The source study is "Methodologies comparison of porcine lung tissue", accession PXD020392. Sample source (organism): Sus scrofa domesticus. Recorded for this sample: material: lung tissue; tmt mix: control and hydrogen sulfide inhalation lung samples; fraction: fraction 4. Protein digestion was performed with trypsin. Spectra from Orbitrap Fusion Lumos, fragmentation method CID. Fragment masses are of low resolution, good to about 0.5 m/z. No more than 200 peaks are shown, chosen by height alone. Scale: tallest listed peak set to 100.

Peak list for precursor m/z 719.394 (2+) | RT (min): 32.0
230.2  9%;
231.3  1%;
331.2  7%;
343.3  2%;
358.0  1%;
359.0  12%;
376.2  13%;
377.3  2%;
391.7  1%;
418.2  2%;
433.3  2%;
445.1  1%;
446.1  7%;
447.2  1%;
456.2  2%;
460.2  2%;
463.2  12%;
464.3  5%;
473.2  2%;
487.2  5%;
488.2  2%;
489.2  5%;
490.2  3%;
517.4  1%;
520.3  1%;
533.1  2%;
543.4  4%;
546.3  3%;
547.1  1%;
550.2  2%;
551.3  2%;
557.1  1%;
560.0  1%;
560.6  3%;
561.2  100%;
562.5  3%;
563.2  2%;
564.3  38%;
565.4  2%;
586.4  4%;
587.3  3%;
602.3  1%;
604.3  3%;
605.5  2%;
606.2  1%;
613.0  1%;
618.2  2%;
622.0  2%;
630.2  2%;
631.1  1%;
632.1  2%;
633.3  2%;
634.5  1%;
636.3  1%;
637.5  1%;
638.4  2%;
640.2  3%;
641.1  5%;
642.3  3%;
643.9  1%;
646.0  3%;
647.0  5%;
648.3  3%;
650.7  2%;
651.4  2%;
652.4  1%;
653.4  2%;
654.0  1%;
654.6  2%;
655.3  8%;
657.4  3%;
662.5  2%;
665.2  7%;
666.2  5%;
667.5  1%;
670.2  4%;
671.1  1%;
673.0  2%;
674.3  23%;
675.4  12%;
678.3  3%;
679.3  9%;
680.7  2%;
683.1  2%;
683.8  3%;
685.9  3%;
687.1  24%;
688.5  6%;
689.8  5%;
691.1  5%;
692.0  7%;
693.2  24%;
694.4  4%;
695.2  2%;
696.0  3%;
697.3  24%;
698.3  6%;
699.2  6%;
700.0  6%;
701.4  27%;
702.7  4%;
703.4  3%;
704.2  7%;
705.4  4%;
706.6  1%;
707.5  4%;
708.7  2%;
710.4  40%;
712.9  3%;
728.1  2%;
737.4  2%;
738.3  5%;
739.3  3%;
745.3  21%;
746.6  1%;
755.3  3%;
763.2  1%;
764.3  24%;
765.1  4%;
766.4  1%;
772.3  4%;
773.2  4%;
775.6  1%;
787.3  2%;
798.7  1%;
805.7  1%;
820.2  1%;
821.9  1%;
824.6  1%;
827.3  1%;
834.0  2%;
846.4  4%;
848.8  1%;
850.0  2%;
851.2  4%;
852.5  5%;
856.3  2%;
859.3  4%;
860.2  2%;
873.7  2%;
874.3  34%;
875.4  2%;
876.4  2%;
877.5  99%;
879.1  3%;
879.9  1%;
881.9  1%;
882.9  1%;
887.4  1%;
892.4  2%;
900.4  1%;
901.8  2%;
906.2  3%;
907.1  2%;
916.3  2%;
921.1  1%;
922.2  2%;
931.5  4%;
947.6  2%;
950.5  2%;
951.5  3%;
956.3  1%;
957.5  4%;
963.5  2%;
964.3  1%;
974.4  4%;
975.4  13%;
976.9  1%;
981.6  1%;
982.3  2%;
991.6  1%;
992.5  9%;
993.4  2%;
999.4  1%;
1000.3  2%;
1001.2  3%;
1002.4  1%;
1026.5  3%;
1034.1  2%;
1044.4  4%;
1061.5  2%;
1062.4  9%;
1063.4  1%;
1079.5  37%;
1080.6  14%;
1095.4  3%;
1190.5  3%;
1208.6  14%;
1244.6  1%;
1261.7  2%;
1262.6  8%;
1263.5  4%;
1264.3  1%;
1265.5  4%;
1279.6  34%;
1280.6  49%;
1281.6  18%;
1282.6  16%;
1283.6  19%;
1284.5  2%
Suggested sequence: (tmt)-ESDLAETSK(tmt) (99%)
Modified residues: a TMT 6/10/11-plex tag on the N-terminus and a TMT 6/10/11-plex tag on K9
Share of listed intensity explained: 48%
Cleavages seen: 8 of 8
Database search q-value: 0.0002
Protein match: Leupaxin (LPXN, A0A0B8RVR2)
Organism: Sus scrofa
Order taken from the database: none
What each peak is:
* 376.2 = y1
* 463.2 = y2
* 564.3 = y3
* 693.2 = y4
* 764.3 = y5
* 877.5 = y6
* 992.5 = y7
* 1079.5 = y8
* 359.0 = b1
* 446.1 = b2
* 561.2 = b3
* 674.3 = b4
* 745.3 = b5
* 874.3 = b6
* 975.4 = b7
* 1062.4 = b8
* 546.3 = y3-H2O
* 1061.5 = y8-H2O
* 957.5 = b7-H2O
* 1044.4 = b8-H2O
* 331.2 = a1
* 710.4 = prec-H2O++
* 377.3 = y1 isotope
* 447.2 = b2 isotope
* 464.3 = y2 isotope
* 547.1 = y3-H2O isotope
* 565.4 = y3 isotope
* 675.4 = b4 isotope
* 765.1 = y5 isotope
* 875.4 = b6 isotope
* 993.4 = y7 isotope
* 1063.4 = b8 isotope
* 1080.6 = y8 isotope